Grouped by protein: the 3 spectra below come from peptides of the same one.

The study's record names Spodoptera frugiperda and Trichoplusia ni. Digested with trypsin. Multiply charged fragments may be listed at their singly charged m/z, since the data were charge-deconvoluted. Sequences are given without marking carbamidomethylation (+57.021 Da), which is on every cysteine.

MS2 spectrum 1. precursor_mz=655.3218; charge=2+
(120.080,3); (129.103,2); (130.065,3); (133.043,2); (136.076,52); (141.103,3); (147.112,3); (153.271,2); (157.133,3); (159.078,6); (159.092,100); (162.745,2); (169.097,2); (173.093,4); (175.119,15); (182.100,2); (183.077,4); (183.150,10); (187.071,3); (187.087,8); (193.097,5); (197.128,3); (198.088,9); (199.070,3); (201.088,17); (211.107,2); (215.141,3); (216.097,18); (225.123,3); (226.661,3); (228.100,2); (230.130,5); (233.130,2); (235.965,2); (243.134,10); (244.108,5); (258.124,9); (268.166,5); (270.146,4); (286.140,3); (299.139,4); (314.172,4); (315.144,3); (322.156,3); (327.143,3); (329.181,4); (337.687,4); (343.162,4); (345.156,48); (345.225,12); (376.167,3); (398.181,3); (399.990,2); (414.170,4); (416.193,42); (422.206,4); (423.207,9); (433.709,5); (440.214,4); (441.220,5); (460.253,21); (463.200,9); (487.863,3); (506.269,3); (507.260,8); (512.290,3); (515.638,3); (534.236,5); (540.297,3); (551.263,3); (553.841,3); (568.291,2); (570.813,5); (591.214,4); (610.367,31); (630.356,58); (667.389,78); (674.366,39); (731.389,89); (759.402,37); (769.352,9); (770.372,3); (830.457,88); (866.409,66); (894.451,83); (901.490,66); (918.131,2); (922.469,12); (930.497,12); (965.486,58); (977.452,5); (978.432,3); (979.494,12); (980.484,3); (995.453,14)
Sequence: TGWAYGPAALM(+15.99)R - 0.99
Peak assignments:
- immonium Y, 136.076
- internal PA-CO, 141.103
- b2, 159.078
- immonium W, 159.092
- internal PA, 169.097
- y1, 175.119
- internal WA-CO, 230.130
- internal GW, 244.108
- internal WA, 258.124
- internal GWA, 315.144
- y2, 322.156
- b3-H2O, 327.143
- y6++, 337.687
- b3, 345.156
- b4-H2O, 398.181
- b4, 416.193
- y4, 506.269
- y6-CH4SO, 610.367
- y7-CH4SO, 667.389
- y6, 674.366
- y7, 731.389
- y8-CH4SO, 830.457
- y8, 894.451
- y9-CH4SO, 901.490
- y9, 965.486

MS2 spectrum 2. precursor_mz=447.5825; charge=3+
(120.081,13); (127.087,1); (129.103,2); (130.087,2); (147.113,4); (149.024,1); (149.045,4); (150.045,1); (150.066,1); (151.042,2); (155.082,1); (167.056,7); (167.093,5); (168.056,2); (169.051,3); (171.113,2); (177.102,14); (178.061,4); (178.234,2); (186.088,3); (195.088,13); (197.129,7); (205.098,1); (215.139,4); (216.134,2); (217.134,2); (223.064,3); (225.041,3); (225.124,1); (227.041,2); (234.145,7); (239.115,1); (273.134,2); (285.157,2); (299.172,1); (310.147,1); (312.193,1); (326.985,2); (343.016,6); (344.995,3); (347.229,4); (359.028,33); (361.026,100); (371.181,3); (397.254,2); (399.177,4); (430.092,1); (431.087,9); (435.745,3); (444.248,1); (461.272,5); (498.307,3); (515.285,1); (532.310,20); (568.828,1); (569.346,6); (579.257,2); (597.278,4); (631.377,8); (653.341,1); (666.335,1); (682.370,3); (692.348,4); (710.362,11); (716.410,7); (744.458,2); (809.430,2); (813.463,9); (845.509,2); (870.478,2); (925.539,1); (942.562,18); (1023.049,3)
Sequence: GFGHPTLVANLSK - 0.99
Peak assignments:
- immonium F, 120.081
- y1-H2O, 129.103
- y1-NH3, 130.087
- y1, 147.113
- a2, 177.102
- b2, 205.098
- y2-H2O, 216.134
- y2, 234.145
- internal VAN, 285.157
- internal ANL, 299.172
- internal PTL, 312.193
- y3, 347.229
- a4, 371.181
- b4, 399.177
- y4-NH3, 444.248
- y4, 461.272
- y5-NH3, 515.285
- y5, 532.310
- y11++, 568.828
- b6, 597.278
- y6, 631.377
- a7, 682.370
- b7-H2O, 692.348
- b7, 710.362
- y7, 744.458
- b8, 809.430
- y8, 845.509
- y9-NH3, 925.539
- y9, 942.562

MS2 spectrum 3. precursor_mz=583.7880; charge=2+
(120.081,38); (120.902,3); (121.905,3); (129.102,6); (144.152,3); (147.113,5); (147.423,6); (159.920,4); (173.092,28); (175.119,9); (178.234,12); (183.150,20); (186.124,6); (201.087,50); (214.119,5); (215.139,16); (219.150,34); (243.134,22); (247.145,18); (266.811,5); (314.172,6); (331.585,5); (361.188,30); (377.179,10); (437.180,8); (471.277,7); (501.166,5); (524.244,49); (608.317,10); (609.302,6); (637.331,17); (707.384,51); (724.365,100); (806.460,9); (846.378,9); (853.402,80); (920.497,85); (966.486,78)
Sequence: AELESLFSDR - 0.99
Peak assignments:
- immonium F, 120.081
- a2, 173.092
- y1, 175.119
- b2, 201.087
- internal EL-CO, 215.139
- internal EL, 243.134
- b3, 314.172
- y3, 377.179
- y4, 524.244
- y5, 637.331
- y6, 724.365
- y7, 853.402
- y8, 966.486

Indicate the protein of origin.
Kynurenine--oxoglutarate transaminase 3 isoform X1 (LOC113494548, A0A7E5VKD2, Trichoplusia ni).

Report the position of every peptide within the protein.
GFGHPTLVANLSK (109-121), AELESLFSDR (207-216), TGWAYGPAALMR (298-309).

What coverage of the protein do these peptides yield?
Together they cover 35 out of 465 residues (8%).